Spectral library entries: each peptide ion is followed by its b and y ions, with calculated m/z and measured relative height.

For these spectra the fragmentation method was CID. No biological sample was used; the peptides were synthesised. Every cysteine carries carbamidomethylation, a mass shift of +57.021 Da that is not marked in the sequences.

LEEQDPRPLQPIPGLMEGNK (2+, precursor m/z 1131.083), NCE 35
1943.990	1% = b17
1889.990	1% = y17
1814.947	1% = b16
1761.932	1% = y16
1683.906	1% = b15
1646.905	15% = y15
1570.822	1% = b14
1549.852	1% = y14
1513.801	1% = b13
1416.748	12% = b12
1393.751	3% = y13
1303.664	1% = b11
1296.698	1% = y12
1206.611	3% = b10
1183.614	1% = y11
1078.553	2% = b9
1074.541	1% = y19++
1058.031	1% = b19++
1055.555	5% = y10
1010.020	4% = y18++
972.498	1% = b17++
958.503	1% = y9
945.499	1% = y17++
881.469	1% = y16++
868.416	1% = b7
845.419	15% = y8
842.457	1% = b15++
823.956	100% = y15++
775.430	2% = y14++
757.404	1% = b13++
748.366	1% = y7
712.315	1% = b6
697.379	1% = y13++
691.344	1% = y6
652.336	1% = b11++
615.262	5% = b5
592.311	2% = y11++
578.260	1% = y5
528.281	1% = y10++
500.235	1% = b4
447.220	1% = y4
372.177	1% = b3
318.177	1% = y3

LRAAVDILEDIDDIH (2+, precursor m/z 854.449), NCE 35
1552.822	100% = b14
1439.738	90% = b13
1438.706	6% = y13
1367.669	1% = y12
1324.711	27% = b12
1296.632	2% = y11
1209.684	14% = b11
1197.563	6% = y10
1096.600	59% = b10
1082.536	31% = y9
981.573	30% = b9
969.452	13% = y8
856.368	1% = y7
797.907	2% = y14++
776.914	2% = b14++
739.446	26% = b7
727.326	18% = y6
720.372	9% = b13++
684.338	1% = y12++
662.859	2% = b12++
648.820	1% = y11++
626.362	58% = b6
612.299	26% = y5
605.346	1% = b11++
599.285	1% = y10++
548.803	4% = b10++
511.335	7% = b5
499.215	8% = y4
491.290	2% = b9++
485.230	1% = y8++
426.769	1% = b8++
412.267	3% = b4
384.188	9% = y3
341.230	1% = b3
270.192	3% = b2
269.161	11% = y2

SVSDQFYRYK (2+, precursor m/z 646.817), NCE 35
1146.521	10% = b9
1106.526	30% = y8
1019.495	8% = y7
983.458	14% = b8
904.468	33% = y6
827.357	1% = b7
776.409	31% = y5
664.294	2% = b6
629.341	33% = y4
603.301	7% = y9++
573.764	1% = b9++
553.767	100% = y8++
517.225	2% = b5
510.251	13% = y7++
492.233	1% = b8++
466.277	18% = y3
452.737	19% = y6++
389.167	6% = b4
310.176	7% = y2
274.140	3% = b3
187.108	3% = b2

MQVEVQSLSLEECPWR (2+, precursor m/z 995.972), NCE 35
1816.824	5% = b15
1731.837	5% = y14
1632.769	10% = y13
1630.745	1% = b14
1533.692	16% = b13
1503.726	14% = y12
1404.658	38% = y11
1373.662	20% = b12
1276.599	43% = y10
1244.619	15% = b11
1189.567	20% = y9
1115.577	10% = b10
1076.483	100% = y8
1002.492	1% = b9
989.451	17% = y7
930.451	2% = y15++
915.460	30% = b8
876.367	60% = y6
866.422	3% = y14++
802.376	8% = b7
752.367	2% = y12++
747.324	37% = y5
715.344	10% = b6
702.832	1% = y11++
618.282	53% = y4
595.287	1% = y9++
587.286	12% = b5
538.745	1% = y8++
488.217	8% = b4
458.251	31% = y3
361.198	1% = y2
359.175	6% = b3

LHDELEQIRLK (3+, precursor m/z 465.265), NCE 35
1134.590	1% = b9
1028.610	1% = y8
978.489	1% = b8
899.567	1% = y7
865.405	2% = b7
786.483	2% = y6
737.346	6% = b6
657.441	7% = y5
640.852	31% = y10++
624.341	8% = b10++
608.304	7% = b5
572.322	100% = y9++
567.799	7% = b9++
529.382	8% = y4
514.809	7% = y8++
495.220	5% = b4
489.748	1% = b8++
450.287	6% = y7++
433.206	1% = b7++
416.298	5% = y3
393.745	2% = y6++
369.177	2% = b6++
366.177	2% = b3
329.224	5% = y5++
304.656	1% = b5++
265.195	1% = y4++
260.197	1% = y2
251.150	19% = b2
248.114	1% = b4++
208.653	1% = y3++
147.113	1% = y1

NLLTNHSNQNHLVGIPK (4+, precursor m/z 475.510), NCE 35
1005.584	1% = y9
894.443	1% = b8
877.525	1% = y8
876.961	1% = b16++
836.450	1% = y15++
828.434	3% = b15++
780.400	1% = b7
771.892	2% = b14++
763.482	3% = y7
743.381	1% = b13++
729.384	3% = y13++
693.368	1% = b6
672.363	6% = y12++
637.305	4% = b11++
626.424	16% = y6
603.833	9% = y11++
584.976	10% = b16+++
556.309	3% = b5
552.625	72% = b15+++
514.931	43% = b14+++
513.340	13% = y5
503.296	8% = y9++
495.923	1% = b13+++
486.592	39% = y13+++
462.901	96% = b12+++
448.577	9% = y12+++
447.725	13% = b8++
442.266	11% = b4
439.266	8% = y8++
425.206	7% = b11+++
414.271	10% = y4
390.704	3% = b7++
382.245	2% = y7++
357.250	2% = y3
347.188	4% = b6++
341.218	40% = b3
335.866	1% = y9+++
313.715	8% = y6++
293.180	1% = y8+++
257.173	1% = y5++
255.166	1% = y7+++
244.166	7% = y2
228.134	100% = b2
179.128	1% = y3++
147.113	1% = y1

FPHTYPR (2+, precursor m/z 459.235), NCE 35
770.394	1% = y6
743.351	1% = b6
673.342	4% = y5
646.298	1% = b5
536.283	6% = y4
483.235	1% = b4
435.235	3% = y3
385.701	5% = y6++
382.187	1% = b3
337.174	100% = y5++
323.653	1% = b5++
272.172	1% = y2
268.645	1% = y4++
245.128	2% = b2
242.121	1% = b4++
175.119	1% = y1

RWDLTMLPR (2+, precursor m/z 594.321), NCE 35
1031.534	34% = y8
1013.524	7% = b8
916.471	48% = b7
845.455	17% = y7
803.387	17% = b6
730.428	100% = y6
672.346	4% = b5
617.344	9% = y5
571.299	10% = b4
516.296	7% = y4
516.271	7% = y8++
507.265	2% = b8++
458.215	70% = b3
423.231	1% = y7++
402.197	1% = b6++
385.256	4% = y3
343.188	7% = b2
336.677	1% = b5++
309.176	1% = y5++
286.153	1% = b4++
272.172	8% = y2
175.119	2% = y1

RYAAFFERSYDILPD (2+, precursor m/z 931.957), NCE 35
1706.806	2% = y14
1632.817	1% = b13
1543.743	1% = y13
1519.733	1% = b12
1472.706	1% = y12
1406.649	1% = b11
1401.668	1% = y11
1291.622	1% = b10
1254.600	1% = y10
1128.558	1% = b9
1107.532	1% = y9
1041.526	2% = b8
978.489	8% = y8
885.425	11% = b7
865.438	10% = b14++
822.388	1% = y7
816.912	33% = b13++
772.375	1% = y13++
760.370	13% = b12++
756.383	2% = b6
735.356	1% = y6
703.828	100% = b11++
701.338	1% = y11++
646.315	3% = b10++
609.314	2% = b5
572.293	1% = y5
564.783	1% = b9++
554.269	1% = y9++
521.267	3% = b8++
462.246	1% = b4
457.266	1% = y4
443.216	1% = b7++
391.209	1% = b3
344.182	1% = y3
320.172	1% = b2

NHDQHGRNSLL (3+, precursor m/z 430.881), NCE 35
1046.451	1% = b9
959.419	1% = b8
924.501	1% = y8
845.376	1% = b7
796.442	1% = y7
689.275	1% = b6
659.383	24% = y6
632.254	1% = b5
602.362	2% = y5
588.797	10% = y10++
580.271	100% = b10++
523.729	47% = b9++
520.268	23% = y9++
495.195	5% = b4
480.213	5% = b8++
462.754	29% = y8++
446.261	6% = y4
423.192	2% = b7++
398.725	12% = y7++
367.136	66% = b3
345.141	2% = b6++
332.218	9% = y3
330.195	1% = y6++
316.630	12% = b5++
301.685	1% = y5++
252.109	17% = b2
248.101	1% = b4++
245.186	2% = y2
184.072	1% = b3++
132.102	11% = y1